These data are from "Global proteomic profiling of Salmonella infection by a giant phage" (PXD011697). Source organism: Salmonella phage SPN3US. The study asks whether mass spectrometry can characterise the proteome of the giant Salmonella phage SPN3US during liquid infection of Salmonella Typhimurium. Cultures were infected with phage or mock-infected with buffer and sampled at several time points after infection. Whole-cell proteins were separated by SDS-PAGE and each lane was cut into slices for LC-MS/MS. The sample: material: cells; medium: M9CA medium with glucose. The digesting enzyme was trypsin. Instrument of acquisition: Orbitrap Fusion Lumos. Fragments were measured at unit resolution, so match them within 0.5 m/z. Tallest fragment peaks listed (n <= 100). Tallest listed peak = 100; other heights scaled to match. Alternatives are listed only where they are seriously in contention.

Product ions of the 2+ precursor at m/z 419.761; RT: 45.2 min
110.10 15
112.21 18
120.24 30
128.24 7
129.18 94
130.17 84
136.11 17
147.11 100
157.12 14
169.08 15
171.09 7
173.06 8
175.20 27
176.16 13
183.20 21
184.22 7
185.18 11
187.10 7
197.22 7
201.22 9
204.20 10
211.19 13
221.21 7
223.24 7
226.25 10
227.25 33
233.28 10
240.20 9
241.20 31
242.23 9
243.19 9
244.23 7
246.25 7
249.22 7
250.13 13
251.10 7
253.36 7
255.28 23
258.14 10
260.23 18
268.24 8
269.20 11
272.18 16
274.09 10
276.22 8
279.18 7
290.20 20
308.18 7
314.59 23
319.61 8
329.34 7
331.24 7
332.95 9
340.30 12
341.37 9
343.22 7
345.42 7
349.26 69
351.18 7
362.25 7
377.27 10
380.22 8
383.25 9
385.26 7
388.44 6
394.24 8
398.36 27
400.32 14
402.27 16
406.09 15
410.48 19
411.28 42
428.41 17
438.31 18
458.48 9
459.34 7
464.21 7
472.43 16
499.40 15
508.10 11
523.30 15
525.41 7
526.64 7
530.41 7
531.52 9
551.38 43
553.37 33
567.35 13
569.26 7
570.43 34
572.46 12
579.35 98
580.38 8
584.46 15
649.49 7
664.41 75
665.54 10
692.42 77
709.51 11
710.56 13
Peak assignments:
129.18,y1-H2O
147.11,y1
227.25,a2
260.23,y2
331.24,y3
349.26,y6²⁺
383.25,a3
394.24,b3-NH3
428.41,y4
567.35,y5-NH3
579.35,b5
580.38,b5+i
584.46,y5
692.42,b6
Matches: {"(+26)-DLRPALK": "85%"}
PTMs: an acetaldehyde adduct on the N-terminus
Monoisotopic mass: 837.5072 Da
Measured neutral mass: 837.507 Da